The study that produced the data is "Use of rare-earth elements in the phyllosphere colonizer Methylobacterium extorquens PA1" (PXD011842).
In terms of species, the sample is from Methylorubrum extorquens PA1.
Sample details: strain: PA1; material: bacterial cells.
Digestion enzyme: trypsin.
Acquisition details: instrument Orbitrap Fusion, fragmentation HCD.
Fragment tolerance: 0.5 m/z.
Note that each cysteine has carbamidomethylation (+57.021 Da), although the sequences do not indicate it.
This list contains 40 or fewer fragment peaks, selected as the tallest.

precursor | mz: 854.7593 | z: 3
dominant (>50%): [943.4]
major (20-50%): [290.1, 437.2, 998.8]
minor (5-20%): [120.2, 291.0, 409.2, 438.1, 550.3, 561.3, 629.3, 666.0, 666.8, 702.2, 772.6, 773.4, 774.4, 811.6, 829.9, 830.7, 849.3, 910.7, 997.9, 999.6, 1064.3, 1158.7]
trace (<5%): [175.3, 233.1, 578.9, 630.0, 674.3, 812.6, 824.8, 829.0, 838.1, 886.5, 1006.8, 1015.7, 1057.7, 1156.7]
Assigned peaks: imm F (120.2), y1+ (175.3), b2+ (233.1), b3+ (290.1), a4+ (409.2), b4+ (437.2), b4+ 13C (438.1), b5+ (550.3), y5+ (561.3), y10++ (578.9), y17+++ (629.3), y6+ (674.3), y14++ (772.6), y7+ (811.6), y7+ 13C (812.6), y15++ (829.9), b8-H2O+ (886.5), y8+ (910.7), y17++ (943.4), y9+ (1057.7), y10+ (1156.7)
Best candidate: (+27.99)-GFGFIQPEDGSKDVFVHISAVER
Chance of being right: 0.90
Modifications: formylation on the N-terminus | Share of listed intensity explained: 66% | Bonds covered: 14 of 22 | Observed mass: 2561.256 Da